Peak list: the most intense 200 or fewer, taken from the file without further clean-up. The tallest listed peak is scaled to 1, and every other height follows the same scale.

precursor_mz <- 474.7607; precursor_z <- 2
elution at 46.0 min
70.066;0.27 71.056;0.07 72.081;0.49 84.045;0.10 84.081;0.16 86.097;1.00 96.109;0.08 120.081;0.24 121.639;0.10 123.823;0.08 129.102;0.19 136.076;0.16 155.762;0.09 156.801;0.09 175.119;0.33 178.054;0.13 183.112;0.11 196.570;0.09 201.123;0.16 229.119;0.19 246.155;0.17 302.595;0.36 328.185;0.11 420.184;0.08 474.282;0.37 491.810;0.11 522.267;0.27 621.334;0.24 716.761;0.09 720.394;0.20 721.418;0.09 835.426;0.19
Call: IDVVFEAR (prob. 99%)
Monoisotopic mass: 947.5076 Da
Intensity explained: 58%
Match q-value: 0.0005
From protein: Protein HIR (ASPBRDRAFT_29139, A0A1L9UQS8)
Taxon: Aspergillus brasiliensis
Neutral mass: 947.507 Da
Residues whose order the peaks leave open: F5-E6
Ion assignments:
72.081  imm V
84.045  imm E-H2O
86.097  imm L/I
120.081  imm F
175.119  y1
201.123  a2
229.119  b2
246.155  y2
328.185  b3
522.267  y4
621.334  y5
720.394  y6
835.426  y7

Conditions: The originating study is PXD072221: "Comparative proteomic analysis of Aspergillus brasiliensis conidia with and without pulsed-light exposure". The sample was taken from Aspergillus brasiliensis CBS 101740. The sample: strain: CBS 101740; material: conidia; treatment: untreated control; dose: 0 J/cm2. The protein sample was treated with trypsin for digestion. MS instrument: Q Exactive HF.